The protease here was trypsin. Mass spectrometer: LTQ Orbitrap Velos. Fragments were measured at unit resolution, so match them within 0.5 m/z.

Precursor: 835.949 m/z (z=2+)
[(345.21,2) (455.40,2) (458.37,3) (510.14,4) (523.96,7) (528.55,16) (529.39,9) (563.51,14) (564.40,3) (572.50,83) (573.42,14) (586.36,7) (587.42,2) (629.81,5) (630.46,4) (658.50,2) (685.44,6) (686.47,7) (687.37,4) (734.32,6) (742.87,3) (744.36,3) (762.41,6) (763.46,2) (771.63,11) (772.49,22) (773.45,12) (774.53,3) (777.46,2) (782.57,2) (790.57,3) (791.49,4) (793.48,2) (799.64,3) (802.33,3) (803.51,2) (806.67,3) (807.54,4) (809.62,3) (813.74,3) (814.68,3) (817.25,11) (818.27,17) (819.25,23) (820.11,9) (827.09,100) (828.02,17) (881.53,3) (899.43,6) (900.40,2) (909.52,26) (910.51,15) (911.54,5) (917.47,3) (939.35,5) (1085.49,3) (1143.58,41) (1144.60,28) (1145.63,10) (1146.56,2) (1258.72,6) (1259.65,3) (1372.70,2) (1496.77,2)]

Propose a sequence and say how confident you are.
EGLIDPHHSVQIGIR
Posterior probability: 99%
Alternative assignments: none

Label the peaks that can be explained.
345.21 [y3], 458.37 [y4], 586.36 [y5], 685.44 [y6], 772.49 [y7], 909.52 [y8], 455.40 [y8^2+], 523.96 [y9^2+], 1143.58 [y10], 572.50 [y10^2+], 1258.72 [y11], 629.81 [y11^2+], 686.47 [y12^2+], 771.63 [y14^2+], 762.41 [b7], 899.43 [b8], 1085.49 [b10], 1496.77 [b14], 563.51 [y10-H2O^2+], 744.36 [b7-H2O], 881.53 [b8-H2O], 827.09 [precursor-H2O^2+], 587.42 [y5 M+1], 763.46 [b7 M+1], 773.45 [y7 M+1], 900.40 [b8 M+1], 910.51 [y8 M+1], 1144.60 [y10 M+1], 1259.65 [y11 M+1]

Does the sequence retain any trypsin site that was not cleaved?
None present.

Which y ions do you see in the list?
y3, y4, y5, y6, y7, y8, y9, y10, y11, y12 and y14.